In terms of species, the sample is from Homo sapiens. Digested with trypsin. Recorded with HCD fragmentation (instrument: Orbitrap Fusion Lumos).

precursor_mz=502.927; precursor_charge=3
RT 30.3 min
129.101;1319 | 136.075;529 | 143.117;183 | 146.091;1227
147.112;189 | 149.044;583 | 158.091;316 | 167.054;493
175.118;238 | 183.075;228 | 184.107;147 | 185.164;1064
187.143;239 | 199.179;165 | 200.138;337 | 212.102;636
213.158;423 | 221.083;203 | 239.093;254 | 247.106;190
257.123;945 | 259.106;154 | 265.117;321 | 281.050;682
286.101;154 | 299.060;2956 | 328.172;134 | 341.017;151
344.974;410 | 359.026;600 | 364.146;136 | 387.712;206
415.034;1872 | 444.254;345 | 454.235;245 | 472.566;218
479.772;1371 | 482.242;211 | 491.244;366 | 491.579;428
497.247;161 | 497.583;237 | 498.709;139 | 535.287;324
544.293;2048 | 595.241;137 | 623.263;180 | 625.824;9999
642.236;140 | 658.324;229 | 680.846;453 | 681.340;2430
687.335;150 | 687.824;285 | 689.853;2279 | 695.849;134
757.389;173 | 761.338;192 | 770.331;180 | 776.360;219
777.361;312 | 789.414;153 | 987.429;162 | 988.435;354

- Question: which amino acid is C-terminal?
  Arginine, i.e. R.

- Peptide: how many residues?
  12 residues.

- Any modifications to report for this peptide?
  Yes, the peptide bears carbamidomethylation on the N-terminus.

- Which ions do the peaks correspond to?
  175.118 = y1 +R | 387.712 = y6++ | 444.254 = y7++ +L | 479.772 = y8++ +A | 544.293 = y9++ +E | 625.824 = y10++ +Y | 689.853 = y11++ +Q | 257.123 = b2 +(+57.02)-AQ | 158.091 = y1-NH3 | 658.324 = y5-NH3 | 757.389 = y6-NH3 | 535.287 = y9-H2O++ | 680.846 = y11-H2O++ | 681.340 = y11-NH3++ | 497.247 = prec-NH3+++ | 185.164 = internal LV-CO | 213.158 = internal LV | 364.146 = internal YEA | 136.075 = immonium Y | 497.583 = prec-NH3+++ isotope

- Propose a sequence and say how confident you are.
  #1 (+57.02)-AQYEALVETNRR (85%)

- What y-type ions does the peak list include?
  y1, y6, y7, y8, y9, y10 and y11.

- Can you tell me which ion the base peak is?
  m/z 625.824, ion y10++, the last 10 residues (YEALVETNRR), charge 2+.